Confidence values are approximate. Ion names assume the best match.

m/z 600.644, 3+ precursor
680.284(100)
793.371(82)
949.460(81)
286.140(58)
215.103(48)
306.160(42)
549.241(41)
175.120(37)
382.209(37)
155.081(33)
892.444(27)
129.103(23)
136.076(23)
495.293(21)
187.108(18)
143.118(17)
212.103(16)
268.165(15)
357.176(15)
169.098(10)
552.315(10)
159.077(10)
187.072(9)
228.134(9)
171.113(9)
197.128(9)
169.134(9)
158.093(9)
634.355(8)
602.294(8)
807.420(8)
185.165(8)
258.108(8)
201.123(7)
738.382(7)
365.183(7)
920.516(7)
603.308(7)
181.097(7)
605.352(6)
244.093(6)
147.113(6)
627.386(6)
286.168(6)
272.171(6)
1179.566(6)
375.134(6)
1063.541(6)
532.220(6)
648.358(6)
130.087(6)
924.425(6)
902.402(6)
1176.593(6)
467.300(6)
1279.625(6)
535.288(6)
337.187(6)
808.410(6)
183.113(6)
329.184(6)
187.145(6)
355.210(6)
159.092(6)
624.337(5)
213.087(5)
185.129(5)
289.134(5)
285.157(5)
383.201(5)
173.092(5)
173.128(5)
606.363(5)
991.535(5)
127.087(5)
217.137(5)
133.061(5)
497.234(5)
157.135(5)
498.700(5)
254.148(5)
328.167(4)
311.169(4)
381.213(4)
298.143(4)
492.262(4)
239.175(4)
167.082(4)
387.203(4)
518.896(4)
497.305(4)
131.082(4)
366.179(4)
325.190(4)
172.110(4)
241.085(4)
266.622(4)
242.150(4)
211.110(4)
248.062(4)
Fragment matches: 175.120 [y1 +R]; 306.160 [y2 +M]; 549.241 [y4 +NE]; 680.284 [y5 +M]; 793.371 [y6 +I]; 892.444 [y7 +V]; 949.460 [y8 +G]; 1176.593 [y10 +NL]; 215.103 [b2 +VD]; 286.140 [b3 +A]; 357.176 [b4 +A]; 624.337 [b7 +PGL]; 738.382 [b8 +N]; 158.093 [y1-NH3]; 289.134 [y2-NH3]; 532.220 [y4-NH3]; 187.108 [a2]; 329.184 [a4]; 127.087 [internal-PG-CO]; 143.118 [internal-GL-CO]; 155.081 [internal-PG]; 159.077 [internal-DA-CO]; 169.098 [internal-AP]; 171.113 [internal-GL]; 187.072 [internal-DA]; 228.134 [internal-LN]; 244.093 [internal-NE]; 258.108 [internal-DAA]; 268.165 [internal-PGL]; 285.157 [internal-GLN]; 375.134 [internal-MNE]; 382.209 [internal-PGLN]; 495.293 [internal-PGLNL]; 552.315 [internal-PGLNLG]
Candidate: VDAAPGLNLGVIMNEMR
Assignment confidence: 0.99
Mods: none; Elemental formula: C76H130N22O24S2; Explained intensity: 66%; Source protein: Keratin, type I cytoskeletal 20 (KRT20, P35900); Precursor neutral mass: 1798.910 Da

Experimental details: The sample comes from Homo sapiens. Experimental condition: material: colon mucosa biopsy (sigmoid); clinical group: ulcerative colitis (non-inflamed tissue); method: nanoLC C18, Q Exactive Plus, positive DDA, label-free. Fragmentation used: HCD.